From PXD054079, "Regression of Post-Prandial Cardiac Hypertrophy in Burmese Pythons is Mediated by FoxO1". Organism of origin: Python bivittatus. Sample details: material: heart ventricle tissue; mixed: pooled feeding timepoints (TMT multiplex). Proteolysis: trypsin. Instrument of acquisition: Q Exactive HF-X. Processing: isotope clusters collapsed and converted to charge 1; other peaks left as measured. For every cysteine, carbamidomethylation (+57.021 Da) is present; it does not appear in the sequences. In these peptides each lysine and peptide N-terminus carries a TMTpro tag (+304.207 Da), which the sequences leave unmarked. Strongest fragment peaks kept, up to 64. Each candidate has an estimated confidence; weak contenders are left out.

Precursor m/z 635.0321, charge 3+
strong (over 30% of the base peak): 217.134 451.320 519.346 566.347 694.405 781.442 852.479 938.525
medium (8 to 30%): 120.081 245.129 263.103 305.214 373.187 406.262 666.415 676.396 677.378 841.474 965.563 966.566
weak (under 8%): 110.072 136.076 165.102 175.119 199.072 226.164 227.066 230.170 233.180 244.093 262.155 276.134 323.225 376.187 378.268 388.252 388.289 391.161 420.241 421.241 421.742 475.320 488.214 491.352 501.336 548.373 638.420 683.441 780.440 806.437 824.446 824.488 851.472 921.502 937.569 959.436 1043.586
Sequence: TIFDALPFQDK
Match probability: 0.99
Could also be: n/a
PTMs: only the fixed ones
Theoretical neutral mass: 1902.0748 Da
Mass error: -0.2 ppm
Intensity explained: 90%
Cleavages seen: 10 of 10
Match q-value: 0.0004
Protein: Methyltransferase DDB_G0268948 (LOC103066324, A0A9F2R9H0)
Protein positions: 183-193
Taxon: Python bivittatus
Neutral mass: 1902.074 Da
Ions assigned:
120.081 → imm(F)
217.134 → int. PF-CO
226.164 → y1^2
244.093 → int. QD
245.129 → int. PF
263.103 → int. FD
276.134 → int. FQ
305.214 → tag ion
373.187 → int. PFQ
376.187 → int. IFD
378.268 → a1
391.161 → int. FQD
406.262 → b1
421.241 → y4^2
421.742 → y4^2 isotope
451.320 → y1
488.214 → int. PFQD
491.352 → a2
501.336 → b2-H2O
519.346 → b2
566.347 → y2
638.420 → a3
666.415 → b3
676.396 → y3-H2O
677.378 → y3-NH3
694.405 → y3
781.442 → b4
824.446 → y4-NH3
824.488 → a5
841.474 → y4
852.479 → b5
921.502 → y5-NH3
937.569 → a6
938.525 → y5
965.563 → b6